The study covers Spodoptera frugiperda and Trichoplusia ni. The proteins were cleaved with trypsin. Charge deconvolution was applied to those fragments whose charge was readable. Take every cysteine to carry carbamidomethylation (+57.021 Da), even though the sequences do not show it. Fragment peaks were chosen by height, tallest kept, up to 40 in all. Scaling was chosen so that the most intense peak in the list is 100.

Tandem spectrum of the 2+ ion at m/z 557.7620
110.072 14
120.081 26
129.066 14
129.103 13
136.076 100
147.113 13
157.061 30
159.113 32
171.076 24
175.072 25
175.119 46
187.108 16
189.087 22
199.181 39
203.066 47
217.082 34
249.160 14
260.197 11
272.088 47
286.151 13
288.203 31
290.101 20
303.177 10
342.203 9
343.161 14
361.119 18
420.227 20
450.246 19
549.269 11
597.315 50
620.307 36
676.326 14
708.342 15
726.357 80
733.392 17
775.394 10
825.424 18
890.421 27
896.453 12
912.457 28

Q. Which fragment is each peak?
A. 120.081 immonium F, 159.113 SV-CO internal, 175.072 a2, 175.119 y1, 187.108 SV internal, 203.066 b2, 272.088 b3-H2O, 286.151 y2-NH3, 290.101 b3, 303.177 y2, 450.246 y3, 597.315 y4, 708.342 y5-H2O, 726.357 y5, 825.424 y6, 912.457 y7

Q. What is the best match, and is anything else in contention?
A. SDSVEFFQR [99%]

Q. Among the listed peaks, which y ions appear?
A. y1, y2, y3, y4, y5, y6 and y7.